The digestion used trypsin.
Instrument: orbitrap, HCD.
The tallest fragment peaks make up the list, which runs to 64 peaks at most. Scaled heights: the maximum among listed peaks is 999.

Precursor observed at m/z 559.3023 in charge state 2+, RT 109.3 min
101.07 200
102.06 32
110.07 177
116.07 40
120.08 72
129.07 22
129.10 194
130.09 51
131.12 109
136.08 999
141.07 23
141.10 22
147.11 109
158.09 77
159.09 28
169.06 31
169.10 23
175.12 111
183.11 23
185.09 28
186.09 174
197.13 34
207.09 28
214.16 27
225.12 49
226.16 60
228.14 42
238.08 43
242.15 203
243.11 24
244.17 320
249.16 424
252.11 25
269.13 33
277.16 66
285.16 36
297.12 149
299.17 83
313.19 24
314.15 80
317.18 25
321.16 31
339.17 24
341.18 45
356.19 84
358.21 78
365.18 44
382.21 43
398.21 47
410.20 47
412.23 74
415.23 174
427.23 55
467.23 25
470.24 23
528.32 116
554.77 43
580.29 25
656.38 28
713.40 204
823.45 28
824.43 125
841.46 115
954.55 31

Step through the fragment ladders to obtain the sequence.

For precursor m/z 559.3023 and charge 2+: neutral mass 1116.590 Da.

y ladder as read from the C-terminus, with water plus a proton (19.018) as the base:
y1 147.11: +128.09 = K
y2 244.17: +97.06 = P
y3 358.21: +114.04 = N
y4 415.23: +57.02 = G
y5 528.32: +113.09 = L/I
y6 656.38: +128.06 = Q
y7 713.40: +57.02 = G
y8 841.46: +128.06 = Q
y9 954.55: +113.09 = L/I
Delta mass, final y ion to intact peptide (MH+): 163.05 = Y

The peptide that matches is YLQGQLGNPK, with a calculated mass of 1116.593 Da. The masses do not tell L from I, so that choice is not read from the ladders.

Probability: 0.99
Ions assigned:
- imm(Q), 101.07
- y1-18, 129.10
- y1-17, 130.09
- imm(Y), 136.08
- y1, 147.11
- int QG-28, 158.09
- int QG, 186.09
- int LQ-28, 214.16
- y2-18, 226.16
- int LQ, 242.15
- y2, 244.17
- a2, 249.16
- int GNP, 269.13
- b2, 277.16
- int LGN, 285.16
- int LQG, 299.17
- int QGQ, 314.15
- y3-17, 341.18
- int GQLG, 356.19
- y3, 358.21
- int LGNP, 382.21
- y4-17, 398.21
- y4, 415.23
- int LQGQ, 427.23
- y5, 528.32
- y6, 656.38
- y7, 713.40
- y8-17, 824.43
- y8, 841.46
- y9, 954.55